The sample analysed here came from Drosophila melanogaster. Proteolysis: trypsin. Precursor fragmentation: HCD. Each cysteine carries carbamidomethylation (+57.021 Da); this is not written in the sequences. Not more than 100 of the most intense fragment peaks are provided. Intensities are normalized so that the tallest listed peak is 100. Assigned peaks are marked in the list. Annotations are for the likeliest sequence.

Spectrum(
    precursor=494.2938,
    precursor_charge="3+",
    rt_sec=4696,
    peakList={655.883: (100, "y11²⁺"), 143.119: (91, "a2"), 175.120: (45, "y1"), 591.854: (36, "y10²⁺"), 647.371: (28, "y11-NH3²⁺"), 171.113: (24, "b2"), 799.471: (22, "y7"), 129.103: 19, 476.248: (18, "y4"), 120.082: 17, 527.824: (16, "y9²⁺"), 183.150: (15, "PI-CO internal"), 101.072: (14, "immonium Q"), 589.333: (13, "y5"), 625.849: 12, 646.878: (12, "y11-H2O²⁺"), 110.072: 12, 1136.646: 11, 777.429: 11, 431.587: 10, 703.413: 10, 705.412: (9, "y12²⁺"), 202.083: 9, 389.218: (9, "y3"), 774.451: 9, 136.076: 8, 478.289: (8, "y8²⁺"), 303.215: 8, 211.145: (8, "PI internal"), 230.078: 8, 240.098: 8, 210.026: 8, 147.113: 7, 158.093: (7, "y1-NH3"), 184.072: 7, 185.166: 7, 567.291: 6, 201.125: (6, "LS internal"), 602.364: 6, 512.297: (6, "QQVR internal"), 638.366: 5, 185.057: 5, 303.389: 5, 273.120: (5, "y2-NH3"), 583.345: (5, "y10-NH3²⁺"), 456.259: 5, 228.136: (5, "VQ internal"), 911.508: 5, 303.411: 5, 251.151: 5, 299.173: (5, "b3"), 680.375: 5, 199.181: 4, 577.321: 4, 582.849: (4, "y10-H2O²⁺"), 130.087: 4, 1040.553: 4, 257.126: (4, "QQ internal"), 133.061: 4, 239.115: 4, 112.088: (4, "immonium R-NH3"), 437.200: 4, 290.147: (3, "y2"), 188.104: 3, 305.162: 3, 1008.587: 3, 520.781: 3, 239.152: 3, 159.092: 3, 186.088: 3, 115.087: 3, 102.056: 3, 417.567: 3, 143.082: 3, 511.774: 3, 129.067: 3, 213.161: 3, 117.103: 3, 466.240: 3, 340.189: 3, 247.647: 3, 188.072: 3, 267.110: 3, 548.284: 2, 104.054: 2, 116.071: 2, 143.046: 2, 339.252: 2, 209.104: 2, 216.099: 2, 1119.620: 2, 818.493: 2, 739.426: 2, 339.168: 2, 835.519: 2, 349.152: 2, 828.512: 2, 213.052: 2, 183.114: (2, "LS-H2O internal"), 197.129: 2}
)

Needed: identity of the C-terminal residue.
The residue is arginine (R).

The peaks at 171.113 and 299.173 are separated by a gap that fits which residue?
The residue matching the gap of 128.060 is glutamine (Q), residue mass 128.059.

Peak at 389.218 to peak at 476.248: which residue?
The gap comes to 87.030. The residue that fits is serine (S), residue mass 87.032.

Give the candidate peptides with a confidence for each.
AVQQVRPILSVDR
Posterior probability: 99%